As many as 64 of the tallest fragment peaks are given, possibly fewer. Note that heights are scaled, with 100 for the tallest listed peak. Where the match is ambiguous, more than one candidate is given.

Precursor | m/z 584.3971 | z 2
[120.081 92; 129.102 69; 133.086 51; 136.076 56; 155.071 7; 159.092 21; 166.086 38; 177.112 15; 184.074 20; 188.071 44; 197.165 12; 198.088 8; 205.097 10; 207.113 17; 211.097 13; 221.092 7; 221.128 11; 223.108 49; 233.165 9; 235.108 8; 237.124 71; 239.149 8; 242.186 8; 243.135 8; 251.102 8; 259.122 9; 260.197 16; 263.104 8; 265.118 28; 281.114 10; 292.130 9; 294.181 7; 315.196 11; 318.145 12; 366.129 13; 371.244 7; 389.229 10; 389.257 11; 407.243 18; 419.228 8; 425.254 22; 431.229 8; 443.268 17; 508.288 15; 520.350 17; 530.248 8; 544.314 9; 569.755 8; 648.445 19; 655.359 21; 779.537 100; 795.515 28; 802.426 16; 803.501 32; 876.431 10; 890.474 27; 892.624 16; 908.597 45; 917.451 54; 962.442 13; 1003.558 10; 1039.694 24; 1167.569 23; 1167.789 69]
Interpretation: KFLPPVLLKL
Chance of being right: 99%
Other possibilities: nothing close
Mass error: +0.5 ppm; Bonds covered: 5 of 9; Protein: Proteasome adapter and scaffold protein ECM29 (ECPAS, Q5VYK3); Order not fixed by the main ion series: P4-L7, K9-L10
Assigned peaks: {"779.537": "y7+", "120.081": "F immonium", "1167.789": "parent+", "908.597": "b8+", "795.515": "b7+", "1039.694": "y9+", "648.445": "int. PPVLLK", "520.350": "y9++", "260.197": "y2+", "892.624": "y8+", "389.257": "b3+", "242.186": "y2-H2O+", "294.181": "int. PPV", "371.244": "b3-H2O+"}

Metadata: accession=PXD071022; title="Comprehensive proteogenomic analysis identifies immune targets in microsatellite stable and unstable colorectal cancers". Derived from Homo sapiens. Conditions of this sample: material: primary tumor tissue (sigmoid colon); clinical group: colon adenocarcinoma; extract: HLA class I peptides (W6/32 immunoprecipitation). No protease was used to prepare these peptides. The peptides were measured on Orbitrap Ascend.